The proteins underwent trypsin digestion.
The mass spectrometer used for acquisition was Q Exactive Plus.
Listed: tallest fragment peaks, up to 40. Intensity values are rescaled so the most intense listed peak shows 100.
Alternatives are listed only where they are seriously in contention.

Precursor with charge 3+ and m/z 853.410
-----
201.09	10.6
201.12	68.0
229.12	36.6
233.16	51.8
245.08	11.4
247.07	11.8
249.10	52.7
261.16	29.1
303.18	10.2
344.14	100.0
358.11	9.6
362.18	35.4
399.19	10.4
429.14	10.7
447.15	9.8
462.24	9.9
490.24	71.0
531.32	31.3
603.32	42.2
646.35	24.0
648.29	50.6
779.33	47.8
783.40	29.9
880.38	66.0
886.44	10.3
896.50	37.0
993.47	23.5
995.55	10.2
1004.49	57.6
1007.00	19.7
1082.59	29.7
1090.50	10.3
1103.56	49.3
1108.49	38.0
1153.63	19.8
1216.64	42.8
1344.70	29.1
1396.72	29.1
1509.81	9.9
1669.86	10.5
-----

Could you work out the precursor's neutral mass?
With 1.00728 as the proton mass, (m/z − 1.00728) × 3 = 2557.208 Da.

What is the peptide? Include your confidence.
VEDMAELTC[Carbamidomethyl]LNEASVLHN[Deamidated]LKDR (near certain, 98%)

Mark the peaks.
531.32 -> y4 | 646.35 -> y5 | 783.40 -> y6 | 896.50 -> y7 | 995.55 -> y8 | 1082.59 -> y9 | 1153.63 -> y10 | 1396.72 -> y12 | 1509.81 -> y13 | 1669.86 -> y14 | 1007.00 -> y17^2 | 229.12 -> b2 | 344.14 -> b3 | 201.12 -> a2 | 447.15 -> internal-EDMA

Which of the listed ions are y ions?
y4, y5, y6, y7, y8, y9, y10, y12, y13, y14 and y17.

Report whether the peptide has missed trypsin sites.
Missed after K20; count 1.

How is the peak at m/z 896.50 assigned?
m/z: 896.50 | Ion: y7 | Description: the last 7 residues (LHNLKDR), charge 1+